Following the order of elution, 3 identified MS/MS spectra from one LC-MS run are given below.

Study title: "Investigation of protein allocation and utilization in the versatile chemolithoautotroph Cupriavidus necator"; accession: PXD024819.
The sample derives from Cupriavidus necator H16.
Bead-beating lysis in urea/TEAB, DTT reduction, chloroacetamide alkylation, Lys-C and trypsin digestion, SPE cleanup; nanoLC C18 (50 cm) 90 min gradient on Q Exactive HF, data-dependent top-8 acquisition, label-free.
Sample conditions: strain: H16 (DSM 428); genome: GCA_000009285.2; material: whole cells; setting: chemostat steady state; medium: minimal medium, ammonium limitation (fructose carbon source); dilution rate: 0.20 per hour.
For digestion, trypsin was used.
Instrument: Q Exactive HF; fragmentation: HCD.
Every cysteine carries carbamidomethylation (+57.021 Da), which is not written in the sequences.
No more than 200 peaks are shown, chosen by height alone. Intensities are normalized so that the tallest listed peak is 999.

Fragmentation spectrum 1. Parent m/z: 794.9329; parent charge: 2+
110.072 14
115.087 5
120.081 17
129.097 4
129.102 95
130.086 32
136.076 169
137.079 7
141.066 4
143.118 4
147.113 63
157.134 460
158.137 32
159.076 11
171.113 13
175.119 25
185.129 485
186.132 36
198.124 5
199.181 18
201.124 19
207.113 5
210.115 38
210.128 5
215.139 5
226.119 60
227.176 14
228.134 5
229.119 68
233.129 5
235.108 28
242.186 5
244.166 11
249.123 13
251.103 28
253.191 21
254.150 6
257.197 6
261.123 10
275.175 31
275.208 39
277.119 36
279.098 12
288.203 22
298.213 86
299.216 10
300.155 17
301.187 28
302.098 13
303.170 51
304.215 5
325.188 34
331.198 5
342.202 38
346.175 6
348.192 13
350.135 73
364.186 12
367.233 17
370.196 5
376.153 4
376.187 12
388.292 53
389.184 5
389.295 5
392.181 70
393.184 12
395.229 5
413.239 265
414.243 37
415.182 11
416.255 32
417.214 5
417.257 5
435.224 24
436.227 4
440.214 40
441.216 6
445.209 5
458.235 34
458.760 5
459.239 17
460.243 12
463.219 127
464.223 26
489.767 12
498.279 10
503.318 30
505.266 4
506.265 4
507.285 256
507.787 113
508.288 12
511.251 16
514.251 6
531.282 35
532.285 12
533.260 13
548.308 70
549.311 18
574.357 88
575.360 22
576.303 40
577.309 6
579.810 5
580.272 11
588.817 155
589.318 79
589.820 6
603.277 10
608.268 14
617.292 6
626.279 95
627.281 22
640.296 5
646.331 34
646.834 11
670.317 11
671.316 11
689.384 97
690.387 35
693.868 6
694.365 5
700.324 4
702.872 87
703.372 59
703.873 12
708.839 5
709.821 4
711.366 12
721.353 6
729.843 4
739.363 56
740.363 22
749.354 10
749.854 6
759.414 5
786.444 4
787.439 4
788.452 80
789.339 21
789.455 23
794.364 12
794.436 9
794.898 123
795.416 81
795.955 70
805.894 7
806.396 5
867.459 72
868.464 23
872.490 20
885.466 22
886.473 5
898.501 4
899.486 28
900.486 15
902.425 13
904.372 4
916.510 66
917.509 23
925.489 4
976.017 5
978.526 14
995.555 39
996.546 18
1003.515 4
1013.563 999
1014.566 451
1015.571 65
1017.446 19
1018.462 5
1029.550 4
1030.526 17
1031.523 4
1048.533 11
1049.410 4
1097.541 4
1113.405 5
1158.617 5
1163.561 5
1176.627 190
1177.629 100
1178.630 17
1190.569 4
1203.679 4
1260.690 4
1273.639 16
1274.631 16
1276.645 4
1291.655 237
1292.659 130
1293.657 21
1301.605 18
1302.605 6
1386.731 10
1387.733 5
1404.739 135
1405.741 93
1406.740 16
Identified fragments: 129.10 y(1)-18; 130.09 y(1)-17; 136.08 immonium Y; 137.08 immonium Y 13C; 147.11 y(1); 157.13 a(2); 158.14 a(2) 13C; 185.13 b(2); 186.13 b(2) 13C; 198.12 int PQ-28; 199.18 int IL-28; 201.12 int LD-28; 226.12 int PQ; 227.18 int IL; 228.13 int QV; 229.12 int LD; 233.13 int YP-28; 242.19 int LK; 251.10 int DY-28; 257.20 y(2)-18; 261.12 int YP; 275.21 y(2); 279.10 int DY; 298.21 b(3); 299.22 b(3) 13C; 300.16 int ADL; 302.10 int DAD; 325.19 int PQV; 342.20 int ILD; 376.15 int DYP; 388.29 y(3); 389.18 int YPQ; 389.30 y(3) 13C; 392.18 int LDY; 393.18 int LDY 13C; 395.23 b(4)-18; 413.24 b(4); 414.24 b(4) 13C; 415.18 int DADL; 440.21 int PQVD; 441.22 int PQVD 13C; 458.76 y(8)^2; 498.28 y(9)-18^2; 503.32 y(4); 505.27 int ILDY; 507.29 y(9)^2; 507.79 y(9)^2 13C; 508.29 y(9)^2 13C2; 511.25 int PQVDA; 548.31 a(5); 549.31 a(5) 13C; 574.36 y(5); 575.36 y(5) 13C; 576.30 b(5); 577.31 b(5) 13C; 579.81 y(10)-18^2; 588.82 y(10)^2; 589.32 y(10)^2 13C; 589.82 y(10)^2 13C2; 626.28 int PQVDAD; 627.28 int PQVDAD 13C; 646.33 y(11)^2; 646.83 y(11)^2 13C; 689.38 y(6); 690.39 y(6) 13C; 693.87 y(12)-18^2; 694.37 y(12)-18^2 13C; 702.87 y(12)^2; 703.37 y(12)^2 13C; 703.87 y(12)^2 13C2; 759.41 y(13)^2; 788.45 y(7); 789.46 y(7) 13C; 898.50 y(8)-18; 899.49 y(8)-17; 900.49 y(8)-17 13C; 916.51 y(8); 917.51 y(8) 13C; 995.56 y(9)-18; 996.55 y(9)-17; 1013.56 y(9); 1014.57 y(9) 13C; 1015.57 y(9) 13C2; 1158.62 y(10)-18; 1176.63 y(10); 1177.63 y(10) 13C; 1178.63 y(10) 13C2; 1273.64 y(11)-18; 1274.63 y(11)-18 13C; 1291.66 y(11); 1292.66 y(11) 13C; 1293.66 y(11) 13C2; 1386.73 y(12)-18; 1387.73 y(12)-18 13C; 1404.74 y(12); 1405.74 y(12) 13C; 1406.74 y(12) 13C2
Rank 1: AILDYPQVDADLKK (0.99)

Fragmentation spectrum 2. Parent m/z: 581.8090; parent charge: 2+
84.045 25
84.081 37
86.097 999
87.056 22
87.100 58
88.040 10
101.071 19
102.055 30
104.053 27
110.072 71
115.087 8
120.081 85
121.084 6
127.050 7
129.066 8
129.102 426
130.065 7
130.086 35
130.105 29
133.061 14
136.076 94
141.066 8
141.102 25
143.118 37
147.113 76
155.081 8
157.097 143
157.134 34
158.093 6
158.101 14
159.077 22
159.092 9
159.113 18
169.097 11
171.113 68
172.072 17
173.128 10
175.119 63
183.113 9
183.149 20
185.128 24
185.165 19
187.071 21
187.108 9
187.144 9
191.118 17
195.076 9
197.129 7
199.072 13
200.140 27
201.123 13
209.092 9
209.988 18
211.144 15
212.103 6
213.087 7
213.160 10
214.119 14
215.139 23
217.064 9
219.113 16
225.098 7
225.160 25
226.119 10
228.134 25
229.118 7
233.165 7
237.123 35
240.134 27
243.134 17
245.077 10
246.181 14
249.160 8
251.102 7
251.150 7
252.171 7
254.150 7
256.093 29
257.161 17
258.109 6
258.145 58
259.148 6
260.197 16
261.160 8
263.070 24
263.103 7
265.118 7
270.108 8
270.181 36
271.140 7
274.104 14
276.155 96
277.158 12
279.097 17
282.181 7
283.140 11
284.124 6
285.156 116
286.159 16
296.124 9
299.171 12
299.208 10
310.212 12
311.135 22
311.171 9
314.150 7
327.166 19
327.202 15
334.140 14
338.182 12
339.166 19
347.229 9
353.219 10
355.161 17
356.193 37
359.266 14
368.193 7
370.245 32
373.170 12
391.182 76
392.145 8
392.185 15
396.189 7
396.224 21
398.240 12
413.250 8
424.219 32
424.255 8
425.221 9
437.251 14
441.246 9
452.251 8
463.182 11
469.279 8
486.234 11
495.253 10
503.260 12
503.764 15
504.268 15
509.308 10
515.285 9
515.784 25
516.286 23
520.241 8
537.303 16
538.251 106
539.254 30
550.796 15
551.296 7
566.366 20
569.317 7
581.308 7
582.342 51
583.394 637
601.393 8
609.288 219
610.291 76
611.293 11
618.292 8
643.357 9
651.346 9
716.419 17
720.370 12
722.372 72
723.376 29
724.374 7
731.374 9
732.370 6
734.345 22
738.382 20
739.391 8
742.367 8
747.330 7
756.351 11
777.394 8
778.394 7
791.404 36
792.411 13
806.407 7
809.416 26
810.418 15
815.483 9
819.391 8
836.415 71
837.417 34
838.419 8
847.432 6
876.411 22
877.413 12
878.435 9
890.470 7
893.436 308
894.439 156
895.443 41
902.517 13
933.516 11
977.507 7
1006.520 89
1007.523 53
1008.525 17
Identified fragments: 84.05 immonium E-18; 84.08 immonium K-17; 86.10 immonium L/I; 87.06 immonium N; 87.10 immonium L/I 13C; 88.04 immonium D; 102.06 immonium E; 120.08 immonium F; 121.08 immonium F 13C; 129.10 a(2); 130.09 y(1)-17; 130.11 a(2) 13C; 143.12 int IG-28; 147.11 y(1); 157.10 b(2); 157.13 int IA-28; 158.10 b(2) 13C; 171.11 int IG; 172.07 int GN; 185.13 int IA; 185.17 int VI-28; 191.12 int AF-28; 200.14 int NI-28; 213.16 int VI; 219.11 int AF; 228.13 int NI; 245.08 int DE; 252.17 b(3)-18; 258.15 y(2)-18; 259.15 y(2)-18 13C; 263.10 int FD; 270.18 b(3); 276.16 y(2); 277.16 y(2) 13C; 285.16 int IGN; 286.16 int IGN 13C; 299.17 int NIA; 299.21 a(4); 327.20 b(4); 334.14 int AFD; 356.19 int GNIA; 373.17 y(3)-18; 391.18 y(3); 392.15 int FDE; 392.19 y(3) 13C; 398.24 int IGNI; 413.25 a(5); 424.22 b(5)-17; 425.22 b(5)-17 13C; 441.25 b(5); 463.18 int AFDE; 495.25 y(9)-17^2; 503.76 y(9)^2; 504.27 y(9)^2 13C; 520.24 y(4)-18; 537.30 b(6)-17; 538.25 y(4); 539.25 y(4) 13C; 609.29 y(5); 610.29 y(5) 13C; 611.29 y(5) 13C2; 722.37 y(6); 723.38 y(6) 13C; 724.37 y(6) 13C2; 819.39 y(7)-17; 836.42 y(7); 837.42 y(7) 13C; 838.42 y(7) 13C2; 876.41 y(8)-17; 877.41 y(8)-17 13C; 893.44 y(8); 894.44 y(8) 13C; 895.44 y(8) 13C2; 1006.52 y(9); 1007.52 y(9) 13C; 1008.53 y(9) 13C2
Rank 1: GVIGNIAFDEK (0.99)

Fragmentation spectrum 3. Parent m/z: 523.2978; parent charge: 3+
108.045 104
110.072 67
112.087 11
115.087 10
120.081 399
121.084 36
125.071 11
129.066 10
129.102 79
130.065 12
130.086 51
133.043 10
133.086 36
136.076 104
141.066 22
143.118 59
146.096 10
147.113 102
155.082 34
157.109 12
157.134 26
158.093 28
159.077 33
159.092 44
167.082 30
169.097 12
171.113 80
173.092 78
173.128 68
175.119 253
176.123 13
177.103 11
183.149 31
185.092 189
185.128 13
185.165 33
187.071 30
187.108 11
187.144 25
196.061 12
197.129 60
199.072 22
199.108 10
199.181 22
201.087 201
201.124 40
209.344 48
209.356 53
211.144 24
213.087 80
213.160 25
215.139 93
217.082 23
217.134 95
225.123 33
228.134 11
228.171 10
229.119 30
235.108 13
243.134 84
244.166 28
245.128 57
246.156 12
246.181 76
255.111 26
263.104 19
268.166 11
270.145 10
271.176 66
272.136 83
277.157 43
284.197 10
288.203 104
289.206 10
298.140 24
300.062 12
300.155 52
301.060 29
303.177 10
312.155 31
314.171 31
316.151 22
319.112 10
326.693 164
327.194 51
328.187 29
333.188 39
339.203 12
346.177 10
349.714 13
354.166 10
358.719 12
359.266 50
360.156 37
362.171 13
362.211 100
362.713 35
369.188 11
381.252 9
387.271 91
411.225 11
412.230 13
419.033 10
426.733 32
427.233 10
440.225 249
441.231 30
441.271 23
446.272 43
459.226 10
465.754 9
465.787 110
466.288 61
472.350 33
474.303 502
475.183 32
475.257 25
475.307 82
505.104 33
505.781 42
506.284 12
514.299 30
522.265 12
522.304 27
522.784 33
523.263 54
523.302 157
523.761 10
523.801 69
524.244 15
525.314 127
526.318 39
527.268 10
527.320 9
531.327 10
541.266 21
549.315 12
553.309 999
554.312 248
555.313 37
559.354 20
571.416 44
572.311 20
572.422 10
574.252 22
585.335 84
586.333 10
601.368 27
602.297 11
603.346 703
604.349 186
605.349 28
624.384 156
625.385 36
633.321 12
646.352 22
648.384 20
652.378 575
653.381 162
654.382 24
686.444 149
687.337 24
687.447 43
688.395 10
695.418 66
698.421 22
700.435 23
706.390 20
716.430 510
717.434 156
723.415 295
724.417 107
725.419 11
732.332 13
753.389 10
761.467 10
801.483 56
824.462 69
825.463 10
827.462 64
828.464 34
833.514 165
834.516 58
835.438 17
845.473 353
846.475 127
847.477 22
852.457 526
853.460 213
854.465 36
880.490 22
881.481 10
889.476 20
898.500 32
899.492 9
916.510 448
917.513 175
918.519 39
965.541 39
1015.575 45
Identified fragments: 112.09 immonium R-17; 143.12 int VA-28; 157.11 y(1)-18; 157.13 int AL-28; 158.09 y(1)-17; 169.10 int PA; 171.11 int VA; 173.09 int AE-28; 175.12 y(1); 176.12 y(1) 13C; 185.09 int DP-28; 185.13 int AL; 185.17 int LV-28; 187.11 int SV; 199.07 int ES-18; 201.09 int AE; 213.09 int DP; 213.16 int LV; 215.14 int EL-28; 217.08 int ES; 225.12 int EL-18; 243.13 int EL; 255.11 b(2)-17; 271.18 y(2)-17; 272.14 b(2); 277.16 b(5)^2; 284.20 int ALV; 288.20 y(2); 289.21 y(2) 13C; 298.14 int ESV-18; 300.16 int VAE; 314.17 int AEL; 316.15 int ESV; 326.69 b(6)^2; 327.19 b(6)^2 13C; 349.71 y(6)-18^2; 358.72 y(6)^2; 362.21 b(7)^2; 362.71 b(7)^2 13C; 369.19 b(3); 381.25 int PALV; 387.27 y(3); 412.23 a(4); 426.73 b(8)^2; 427.23 b(8)^2 13C; 440.23 b(4); 441.23 b(4) 13C; 474.30 y(4); 475.31 y(4) 13C; 523.30 p^3; 525.31 a(5); 526.32 a(5) 13C; 527.32 a(5) 13C2; 553.31 b(5); 554.31 b(5) 13C; 555.31 b(5) 13C2; 585.34 y(5)-18; 586.33 y(5)-18 13C; 603.35 y(5); 604.35 y(5) 13C; 605.35 y(5) 13C2; 624.38 a(6); 625.39 a(6) 13C; 652.38 b(6); 653.38 b(6) 13C; 654.38 b(6) 13C2; 695.42 a(7); 698.42 y(6)-18; 706.39 y(13)^2; 716.43 y(6); 717.43 y(6) 13C; 723.42 b(7); 724.42 b(7) 13C; 725.42 b(7) 13C2; 824.46 a(8); 825.46 a(8) 13C; 827.46 y(7)-18; 828.46 y(7)-18 13C; 835.44 b(8)-17; 845.47 y(7); 846.48 y(7) 13C; 847.48 y(7) 13C2; 852.46 b(8); 853.46 b(8) 13C; 854.47 b(8) 13C2; 898.50 y(8)-18; 899.49 y(8)-17; 916.51 y(8); 917.51 y(8) 13C; 918.52 y(8) 13C2; 965.54 b(9); 1015.58 y(9)
Rank 1: RDPALVAELESVLR (0.99)